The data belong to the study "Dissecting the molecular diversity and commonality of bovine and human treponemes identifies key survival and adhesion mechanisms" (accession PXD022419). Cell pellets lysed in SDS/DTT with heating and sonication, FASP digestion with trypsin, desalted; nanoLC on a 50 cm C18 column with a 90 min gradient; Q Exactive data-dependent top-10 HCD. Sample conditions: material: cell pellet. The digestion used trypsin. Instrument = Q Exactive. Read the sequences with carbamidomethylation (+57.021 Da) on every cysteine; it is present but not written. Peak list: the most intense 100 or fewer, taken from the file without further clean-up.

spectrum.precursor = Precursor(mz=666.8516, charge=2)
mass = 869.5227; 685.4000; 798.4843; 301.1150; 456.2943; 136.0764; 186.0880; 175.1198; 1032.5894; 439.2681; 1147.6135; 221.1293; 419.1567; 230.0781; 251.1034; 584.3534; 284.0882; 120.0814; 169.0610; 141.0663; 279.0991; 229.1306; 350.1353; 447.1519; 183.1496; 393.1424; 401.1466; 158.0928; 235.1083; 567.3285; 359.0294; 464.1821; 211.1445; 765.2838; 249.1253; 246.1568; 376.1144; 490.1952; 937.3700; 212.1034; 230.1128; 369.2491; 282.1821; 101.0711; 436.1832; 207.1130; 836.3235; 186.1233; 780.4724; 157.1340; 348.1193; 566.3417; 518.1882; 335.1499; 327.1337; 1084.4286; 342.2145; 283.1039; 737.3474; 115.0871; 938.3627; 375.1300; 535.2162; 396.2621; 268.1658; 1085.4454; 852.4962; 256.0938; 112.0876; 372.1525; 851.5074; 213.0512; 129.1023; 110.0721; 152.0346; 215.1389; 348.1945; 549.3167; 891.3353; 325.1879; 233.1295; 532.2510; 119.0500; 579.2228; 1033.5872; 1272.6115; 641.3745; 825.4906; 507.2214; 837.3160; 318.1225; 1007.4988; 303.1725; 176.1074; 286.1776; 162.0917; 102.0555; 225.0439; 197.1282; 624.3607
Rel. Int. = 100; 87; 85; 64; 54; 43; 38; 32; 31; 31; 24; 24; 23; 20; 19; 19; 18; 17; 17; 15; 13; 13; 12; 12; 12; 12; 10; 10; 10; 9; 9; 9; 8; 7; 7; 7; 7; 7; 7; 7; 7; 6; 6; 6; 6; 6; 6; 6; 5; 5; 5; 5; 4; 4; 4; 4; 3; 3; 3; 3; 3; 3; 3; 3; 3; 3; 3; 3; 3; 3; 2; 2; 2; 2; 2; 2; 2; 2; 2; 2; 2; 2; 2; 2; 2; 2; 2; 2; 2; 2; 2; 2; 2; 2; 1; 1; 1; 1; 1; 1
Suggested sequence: ANDYALTQPIAR
Match confidence: very high, 99%
Other candidates: -
Molecular formula: C58H93N17O19
Theoretical neutral mass: 1331.6834 Da
Intensity explained: 79%
Annotation:
mz,ion
101.0711,imm. Q
112.0876,imm. R-NH3
136.0764,imm. Y
158.0928,a2
169.0610,b2-NH3
175.1198,y1
183.1496,PI-CO internal
186.0880,b2
197.1282,LT-H2O internal
207.1130,YA-CO internal
211.1445,PI internal
212.1034,TQ-H2O internal
215.1389,LT internal
229.1306,y2-NH3
230.0781,ND internal
230.1128,TQ internal
235.1083,YA internal
246.1568,y2
251.1034,DY-CO internal
268.1658,ALT-H2O internal
279.0991,DY internal
282.1821,PIA internal
283.1039,b3-H2O
284.0882,b3-NH3
286.1776,ALT internal
301.1150,b3
342.2145,y3-NH3
348.1945,YAL internal
350.1353,DYA internal
393.1424,NDY internal
436.1832,a4
439.2681,y4-NH3
447.1519,b4-NH3
456.2943,y4
464.1821,b4
507.2214,a5
518.1882,b5-NH3
535.2162,b5
567.3285,y5-NH3
584.3534,y5
685.4000,y6
780.4724,y7-H2O
798.4843,y7
851.5074,y8-H2O
852.4962,y8-NH3
869.5227,y8
1032.5894,y9
1033.5872,y9 13C
1147.6135,y10
Apparently also in the isolation window: TFFTAGEDECR, 2+, precursor 666.78. Ions: b2 249.1253, y2 335.1499, y4 579.2228, y6 765.2838, y7 836.3235, y8 937.3700